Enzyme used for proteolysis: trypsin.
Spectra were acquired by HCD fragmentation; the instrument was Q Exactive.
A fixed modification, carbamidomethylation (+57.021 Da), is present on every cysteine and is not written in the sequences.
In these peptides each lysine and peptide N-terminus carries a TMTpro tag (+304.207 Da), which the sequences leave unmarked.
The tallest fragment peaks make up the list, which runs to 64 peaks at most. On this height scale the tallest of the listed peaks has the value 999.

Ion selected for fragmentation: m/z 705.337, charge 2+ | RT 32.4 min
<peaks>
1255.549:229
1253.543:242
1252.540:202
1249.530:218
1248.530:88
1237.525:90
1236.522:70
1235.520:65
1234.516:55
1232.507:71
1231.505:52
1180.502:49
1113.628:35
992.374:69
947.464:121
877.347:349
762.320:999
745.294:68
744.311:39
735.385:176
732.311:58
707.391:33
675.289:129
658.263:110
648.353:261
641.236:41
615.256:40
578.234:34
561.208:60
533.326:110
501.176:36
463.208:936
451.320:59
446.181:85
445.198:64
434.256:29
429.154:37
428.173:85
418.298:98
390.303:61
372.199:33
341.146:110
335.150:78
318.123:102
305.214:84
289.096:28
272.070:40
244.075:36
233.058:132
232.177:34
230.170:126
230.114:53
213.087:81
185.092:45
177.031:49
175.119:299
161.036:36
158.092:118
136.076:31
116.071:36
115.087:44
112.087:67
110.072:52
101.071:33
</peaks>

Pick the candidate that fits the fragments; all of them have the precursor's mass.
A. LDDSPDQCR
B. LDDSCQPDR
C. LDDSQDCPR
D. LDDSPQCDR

A
Looking at matched b and y ions, we get 13 for A, 9 for B, 9 for C and 10 for D.

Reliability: 99%
Explained peaks: [(101.071, "Imm-Q"), (112.087, "Imm-R-NH3"), (158.092, "y1-NH3"), (175.119, "y1"), (185.092, "int SP"), (213.087, "int PD"), (289.096, "int QC"), (305.214, "cleaved tag"), (318.123, "y2-NH3"), (335.150, "y2"), (341.146, "int PDQ"), (390.303, "a1"), (418.298, "b1"), (445.198, "y3-H2O"), (446.181, "y3-NH3"), (463.208, "y3"), (501.176, "int PDQC"), (533.326, "b2"), (561.208, "y4-NH3"), (578.234, "y4"), (648.353, "b3"), (658.263, "y5-NH3"), (675.289, "y5"), (707.391, "a4"), (735.385, "b4"), (744.311, "y6-H2O"), (745.294, "y6-NH3"), (762.320, "y6"), (877.347, "y7"), (947.464, "b6"), (992.374, "y8")]